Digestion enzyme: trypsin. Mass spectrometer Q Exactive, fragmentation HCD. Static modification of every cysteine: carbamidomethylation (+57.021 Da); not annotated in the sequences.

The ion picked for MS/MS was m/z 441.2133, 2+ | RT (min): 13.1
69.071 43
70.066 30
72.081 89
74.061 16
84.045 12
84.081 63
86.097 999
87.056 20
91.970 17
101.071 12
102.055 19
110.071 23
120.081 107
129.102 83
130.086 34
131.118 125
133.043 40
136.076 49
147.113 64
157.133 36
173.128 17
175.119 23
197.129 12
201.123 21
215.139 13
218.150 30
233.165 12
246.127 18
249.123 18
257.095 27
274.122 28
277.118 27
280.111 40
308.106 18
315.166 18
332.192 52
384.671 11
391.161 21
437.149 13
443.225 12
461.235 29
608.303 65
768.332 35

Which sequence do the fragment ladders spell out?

The precursor sits at m/z 441.2133 with charge 2+, so the neutral mass is 880.412 Da.

y series, read from the C-terminus, beginning at water plus a proton (19.018):
y1 147.113: +128.095 = K
y2 218.150: +71.037 = A
y3 332.192: +114.042 = N
y4 461.235: +129.043 = E
y5 608.303: +147.068 = F
y6 768.332: +160.029 = C(+57.02)
Final y -> MH+: 113.09 = L/I

Calculated mass 880.411 Da; matched peptide ICFENAK. These steps cannot tell L from I.

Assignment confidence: very strong, 99%
Peak labels:
147.113,y1
218.150,y2
332.192,y3
461.235,y4
608.303,y5
768.332,y6
384.671,y6 2+
274.122,b2
129.102,y1-H2O
130.086,y1-NH3
201.123,y2-NH3
315.166,y3-NH3
443.225,y4-H2O
246.127,a2
249.123,FE-CO internal
277.118,FE internal
280.111,CF-CO internal
308.106,CF internal
391.161,FEN internal
437.149,CFE internal
84.045,imm. E-H2O
84.081,imm. K-NH3
86.097,imm. L/I
87.056,imm. N
102.055,imm. E
120.081,imm. F
133.043,imm. C(cam)